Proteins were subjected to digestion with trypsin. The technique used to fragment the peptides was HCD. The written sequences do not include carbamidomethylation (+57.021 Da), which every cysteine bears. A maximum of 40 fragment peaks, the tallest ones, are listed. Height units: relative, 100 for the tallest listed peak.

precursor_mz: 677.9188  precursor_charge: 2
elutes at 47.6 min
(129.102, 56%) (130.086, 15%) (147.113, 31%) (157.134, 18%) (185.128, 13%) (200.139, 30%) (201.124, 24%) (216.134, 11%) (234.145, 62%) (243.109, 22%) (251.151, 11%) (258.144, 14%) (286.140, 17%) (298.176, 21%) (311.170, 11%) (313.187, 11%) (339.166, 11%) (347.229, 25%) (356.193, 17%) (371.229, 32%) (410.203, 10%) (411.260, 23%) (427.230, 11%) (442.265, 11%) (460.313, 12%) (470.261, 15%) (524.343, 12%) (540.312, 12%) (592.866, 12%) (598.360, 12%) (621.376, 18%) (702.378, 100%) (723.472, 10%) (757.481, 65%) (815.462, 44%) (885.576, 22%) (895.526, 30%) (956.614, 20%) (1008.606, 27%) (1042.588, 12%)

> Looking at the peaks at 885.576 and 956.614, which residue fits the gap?
Spacing 71.038 -> alanine (A), residue mass 71.037.

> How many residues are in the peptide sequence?
Residue count: 13.

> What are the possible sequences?
LGN[Deamidated]LAKPTVIISK - very high

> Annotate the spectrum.
129.102 -> y1-H2O | 130.086 -> y1-NH3 | 147.113 -> y1 | 157.134 -> int. LA-CO | 185.128 -> int. LA | 200.139 -> int. AK | 201.124 -> int. TV | 216.134 -> y2-H2O | 234.145 -> y2 | 258.144 -> a3 | 286.140 -> b3 | 298.176 -> int. PTV | 347.229 -> y3 | 411.260 -> int. PTVI | 442.265 -> a5 | 460.313 -> y4 | 470.261 -> b5 | 524.343 -> int. PTVII | 592.866 -> y11^2 | 598.360 -> b6 | 621.376 -> y12^2 | 757.481 -> y7 | 885.576 -> y8 | 895.526 -> b9 | 956.614 -> y9 | 1008.606 -> b10

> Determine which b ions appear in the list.
b3, b5, b6, b9 and b10.

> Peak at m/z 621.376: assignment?
m/z 621.376 is due to y12^2, that is, the last 12 residues (GNLAKPTVIISK), charge 2+.

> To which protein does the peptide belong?
Myelin P2 protein (PMP2, P02689), residues 33 to 45.